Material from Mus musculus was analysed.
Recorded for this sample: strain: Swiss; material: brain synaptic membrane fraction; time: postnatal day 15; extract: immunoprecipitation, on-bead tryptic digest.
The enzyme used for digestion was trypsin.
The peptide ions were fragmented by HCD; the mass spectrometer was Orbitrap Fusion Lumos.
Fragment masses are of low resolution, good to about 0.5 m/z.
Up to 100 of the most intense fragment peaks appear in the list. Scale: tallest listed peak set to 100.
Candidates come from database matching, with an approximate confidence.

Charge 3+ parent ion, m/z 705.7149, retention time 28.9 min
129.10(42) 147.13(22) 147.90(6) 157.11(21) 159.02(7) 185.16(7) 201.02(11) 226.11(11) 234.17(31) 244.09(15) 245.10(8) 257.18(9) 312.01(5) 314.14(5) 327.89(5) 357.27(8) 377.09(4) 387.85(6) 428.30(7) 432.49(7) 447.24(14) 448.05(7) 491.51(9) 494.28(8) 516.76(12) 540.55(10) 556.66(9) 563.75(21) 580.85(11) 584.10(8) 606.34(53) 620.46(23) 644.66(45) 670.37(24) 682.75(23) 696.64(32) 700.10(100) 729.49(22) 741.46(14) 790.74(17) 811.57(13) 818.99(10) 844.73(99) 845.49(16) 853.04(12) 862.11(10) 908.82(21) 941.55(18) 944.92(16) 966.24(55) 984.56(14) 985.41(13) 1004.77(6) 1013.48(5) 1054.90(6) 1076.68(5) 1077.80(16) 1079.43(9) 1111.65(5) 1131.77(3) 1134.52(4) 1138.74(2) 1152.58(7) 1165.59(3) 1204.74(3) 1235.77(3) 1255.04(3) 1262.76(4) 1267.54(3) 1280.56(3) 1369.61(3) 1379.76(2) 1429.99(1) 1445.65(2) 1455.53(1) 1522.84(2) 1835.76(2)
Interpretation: ALDKPSRLTEKELAEAESK
Confidence in the match: 99%
Modifications: none
Chemical formula: C90H155N25O33
Precursor mass error: +0.5 ppm
Explained intensity: 57%
Backbone bonds with an ion: 8 of 18
Protein: Periphilin-1 (Pphln1, Q8K2H1)
Position in protein: 231-249
Measured neutral mass: 2114.123 Da
Residues the ladder does not order: A1-L2, P5-E10, E12-L13, A14-E17
Ions assigned: 129.10 y1-H2O | 147.13 y1 | 157.11 a2 | 185.16 b2 | 234.17 y2 | 428.30 b4 | 556.66 b10^2 | 563.75 y15^3 | 606.34 y16^3 | 620.46 b11^2 | 644.66 y17^3 | 700.10 parent-H2O^3 | 729.49 y7-H2O | 741.46 b13^2 | 844.73 y15^2 | 908.82 y16^2 | 941.55 b17^2 | 966.24 y17^2 | 1004.77 y9 | 1013.48 y18-H2O^2 | 1111.65 b10